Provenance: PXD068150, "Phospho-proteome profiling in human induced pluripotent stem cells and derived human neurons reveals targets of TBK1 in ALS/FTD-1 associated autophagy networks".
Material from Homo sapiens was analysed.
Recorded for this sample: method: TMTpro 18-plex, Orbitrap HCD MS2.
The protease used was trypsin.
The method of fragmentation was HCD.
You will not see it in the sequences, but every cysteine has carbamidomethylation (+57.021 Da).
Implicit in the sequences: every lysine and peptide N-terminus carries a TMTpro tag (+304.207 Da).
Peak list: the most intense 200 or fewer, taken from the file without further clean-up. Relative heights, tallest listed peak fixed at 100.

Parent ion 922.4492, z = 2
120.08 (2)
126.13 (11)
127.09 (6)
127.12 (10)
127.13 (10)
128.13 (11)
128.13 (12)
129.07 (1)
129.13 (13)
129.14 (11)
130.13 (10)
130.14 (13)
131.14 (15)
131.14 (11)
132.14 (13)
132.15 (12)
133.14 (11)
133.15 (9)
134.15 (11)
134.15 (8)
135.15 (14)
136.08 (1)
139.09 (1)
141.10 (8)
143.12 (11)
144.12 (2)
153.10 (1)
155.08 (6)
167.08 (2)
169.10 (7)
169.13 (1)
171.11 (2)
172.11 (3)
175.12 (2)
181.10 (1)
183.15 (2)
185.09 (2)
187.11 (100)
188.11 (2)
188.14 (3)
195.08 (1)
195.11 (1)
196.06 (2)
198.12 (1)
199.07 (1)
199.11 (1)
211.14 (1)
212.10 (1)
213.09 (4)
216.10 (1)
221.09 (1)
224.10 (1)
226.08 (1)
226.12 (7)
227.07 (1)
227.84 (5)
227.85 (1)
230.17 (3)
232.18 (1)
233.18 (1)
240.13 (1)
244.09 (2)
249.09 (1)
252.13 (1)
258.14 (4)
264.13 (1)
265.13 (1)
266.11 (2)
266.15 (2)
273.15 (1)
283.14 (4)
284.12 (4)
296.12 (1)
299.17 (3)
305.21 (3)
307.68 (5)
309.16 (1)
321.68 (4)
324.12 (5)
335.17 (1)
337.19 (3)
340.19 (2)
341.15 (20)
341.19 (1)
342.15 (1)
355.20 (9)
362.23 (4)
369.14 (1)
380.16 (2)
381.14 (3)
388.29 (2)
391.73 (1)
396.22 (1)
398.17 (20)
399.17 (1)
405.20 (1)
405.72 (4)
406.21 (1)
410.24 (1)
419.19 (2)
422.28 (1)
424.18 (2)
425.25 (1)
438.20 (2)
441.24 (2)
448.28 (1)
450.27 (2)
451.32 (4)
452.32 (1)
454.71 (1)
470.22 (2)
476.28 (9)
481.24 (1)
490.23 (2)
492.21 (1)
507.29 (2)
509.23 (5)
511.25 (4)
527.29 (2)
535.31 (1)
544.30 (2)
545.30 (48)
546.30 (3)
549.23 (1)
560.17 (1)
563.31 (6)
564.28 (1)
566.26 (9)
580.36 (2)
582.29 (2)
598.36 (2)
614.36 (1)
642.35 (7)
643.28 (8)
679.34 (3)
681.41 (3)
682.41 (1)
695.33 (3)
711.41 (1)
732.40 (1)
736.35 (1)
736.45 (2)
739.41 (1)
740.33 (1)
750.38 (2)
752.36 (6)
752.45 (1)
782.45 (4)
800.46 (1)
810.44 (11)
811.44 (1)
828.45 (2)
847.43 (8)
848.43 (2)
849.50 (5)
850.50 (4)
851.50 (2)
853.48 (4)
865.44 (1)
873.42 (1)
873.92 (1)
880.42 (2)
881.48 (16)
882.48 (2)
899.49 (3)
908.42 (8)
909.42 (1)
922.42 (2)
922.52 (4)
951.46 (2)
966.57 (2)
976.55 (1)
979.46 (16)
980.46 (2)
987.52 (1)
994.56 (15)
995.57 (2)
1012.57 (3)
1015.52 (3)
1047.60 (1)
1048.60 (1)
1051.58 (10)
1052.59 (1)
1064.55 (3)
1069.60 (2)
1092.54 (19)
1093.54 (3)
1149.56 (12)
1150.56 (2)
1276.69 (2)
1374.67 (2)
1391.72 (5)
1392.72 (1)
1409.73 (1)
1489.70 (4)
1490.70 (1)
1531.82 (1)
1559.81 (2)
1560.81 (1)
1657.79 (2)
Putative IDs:
1. GNS[Phospho]PPAALGPQDPAPA [99%]
Modified residues: phosphorylation on S3
Molecular formula: C71[13C]7H124N19[15N]2O28P
Share of listed intensity explained: 77%
Taxon: Homo sapiens
Residues the ladder does not order: P5-A6, P10-Q11, P15-A16
Matched peaks:
ion	m/z
y(2)+	187.11
y(3)+	258.14
y(4)+	355.20
y(5)+	470.22
y(7)+	695.33
y(8)+	752.36
y(9)+	865.44
b(1)+	362.23
b(2)+	476.28
b(3)+	643.28
b(4)+	740.33
b(6)+	908.42
b(7)+	979.46
b(8)+	1092.54
b(9)+	1149.56
b(11)+	1374.67
b(12)+	1489.70
b(14)+	1657.79
y(2)-H2O+	169.10
y(3)-H2O+	240.13
y(4)-H2O+	337.19
y(9)-H2O+	847.43
b(3)-H3PO4+	545.30
b(4)-H3PO4+	642.35
b(5)-H3PO4+	739.41
b(6)-H3PO4+	810.44
b(7)-H3PO4+	881.48
b(8)-H3PO4+	994.56
b(9)-H3PO4+	1051.58
b(11)-H3PO4+	1276.69
b(12)-H3PO4+	1391.72
b(14)-H3PO4+	1559.81
a(2)+	448.28
a(6)+	880.42
a(7)+	951.46
a(8)+	1064.55
int(GP-CO)	127.09
int(LG-CO)	143.12
int(GP)	155.08
int(LG)	171.11
int(DP-CO)	185.09
int(PP)	195.11
int(PQ-CO)	198.12
int(DP)	213.09
int(QD-CO)	216.10
int(PQ)	226.12
int(QD)	244.09
int(PPA)	266.15
int(GPQ)	283.14
int(DPA)	284.12
int(PQD)	341.15
int(LGPQ)	396.22
int(GPQD)	398.17
int(PAALG)	410.24
int(PQDP)	438.20
int(PPAAL)	450.27
int(PPAALG)	507.29
int(PQDPA)	509.23
intact tag	305.21
reporter	126.13
reporter	127.12
reporter	127.13
reporter	128.13
reporter	128.13
reporter	129.13
reporter	129.14
reporter	130.13
reporter	130.14
reporter	131.14
reporter	131.14
reporter	132.14
reporter	132.15
reporter	133.14
reporter	133.15
reporter	134.15
reporter	134.15
reporter	135.15
int(LG-CO) 13C	144.12
y(2)+ 13C	188.11
int(PQD) 13C	342.15
int(GPQD) 13C	399.17
b(3)-H3PO4+ 13C	546.30
b(6)-H3PO4+ 13C	811.44
y(9)-H2O+ 13C	848.43
b(7)-H3PO4+ 13C	882.48
b(6)+ 13C	909.42
b(7)+ 13C	980.46
b(8)-H3PO4+ 13C	995.57
b(9)-H3PO4+ 13C	1052.59
b(8)+ 13C	1093.54
b(9)+ 13C	1150.56
b(12)-H3PO4+ 13C	1392.72
b(12)+ 13C	1490.70
b(14)-H3PO4+ 13C	1560.81